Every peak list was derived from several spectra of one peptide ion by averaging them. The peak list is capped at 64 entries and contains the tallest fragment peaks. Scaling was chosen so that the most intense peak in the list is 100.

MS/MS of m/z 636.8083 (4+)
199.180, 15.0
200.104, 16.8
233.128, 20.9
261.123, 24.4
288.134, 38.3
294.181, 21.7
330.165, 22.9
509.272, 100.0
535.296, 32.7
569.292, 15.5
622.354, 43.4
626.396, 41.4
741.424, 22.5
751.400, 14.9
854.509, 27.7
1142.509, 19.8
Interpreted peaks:
294.181 → y2
509.272 → y5
622.354 → y6
751.400 → y7
233.128 → internal PY-CO
261.123 → internal PY
Proposed sequence: MPYIGLTGSYRYEDFELGGTFK [0.60]; else something else [0.40]

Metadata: Derived from Escherichia coli. Dissociation method: HCD.